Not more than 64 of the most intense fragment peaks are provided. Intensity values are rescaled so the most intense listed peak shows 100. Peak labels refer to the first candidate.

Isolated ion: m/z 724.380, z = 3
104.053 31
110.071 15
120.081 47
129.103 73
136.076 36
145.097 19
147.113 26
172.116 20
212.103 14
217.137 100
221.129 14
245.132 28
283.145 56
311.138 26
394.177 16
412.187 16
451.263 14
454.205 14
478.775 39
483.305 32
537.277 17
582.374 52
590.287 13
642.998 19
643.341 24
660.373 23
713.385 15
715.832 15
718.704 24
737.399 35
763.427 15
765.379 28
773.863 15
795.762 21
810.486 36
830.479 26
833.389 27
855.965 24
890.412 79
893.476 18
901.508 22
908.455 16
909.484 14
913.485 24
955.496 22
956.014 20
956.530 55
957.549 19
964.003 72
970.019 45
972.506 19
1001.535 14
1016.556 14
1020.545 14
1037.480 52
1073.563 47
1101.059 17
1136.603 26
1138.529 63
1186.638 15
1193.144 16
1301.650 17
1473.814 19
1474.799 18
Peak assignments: imm. M = 104.053 | imm. H = 110.071 | imm. F = 120.081 | y1-H2O = 129.103 | y1 = 147.113 | a2 = 217.137 | b2 = 245.132 | int(TTNH) = 454.205 | y4 = 537.277 | parent-NH3+++ = 718.704 | y13++ = 737.399 | y6 = 765.379 | y7 = 893.476 | b8 = 908.455 | y16++ = 913.485 | y17-NH3++ = 955.496 | y17++ = 964.003 | y18++ = 1020.545 | y13 = 1473.814
Peptide: MITTNHPLGEALKDIENFK
Certainty: 0.99
Next best: none found
Molecular formula: C96H155N25O30S
Theoretical neutral mass: 2170.1092 Da
Matched intensity: 34%
Bonds covered: 9 of 18
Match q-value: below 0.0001
Taxon: Methanococcus maripaludis
Stretches of unproven order: T4-H6, P7-L8, G9-L12, D14-I15, E16-F18
Apparently also in the isolation window: FYTFGGWEQSAR (2+), giving b2 = 311.138 | b3 = 412.187 | y5 = 590.287 | y7 = 833.389 | y8 = 890.412 | y9 = 1037.480 | y10 = 1138.529

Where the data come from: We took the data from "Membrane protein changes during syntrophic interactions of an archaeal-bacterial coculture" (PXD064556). Species in the dataset: Nitratidesulfovibrio vulgaris str. Hildenborough and Methanococcus maripaludis S2. Sample conditions: treatment: monoculture; material: whole cells; medium: CCMA medium, anaerobic, 37 °C; time: stationary phase. For digestion, trypsin was used. Instrument = Orbitrap Exploris 480; fragmentation = HCD.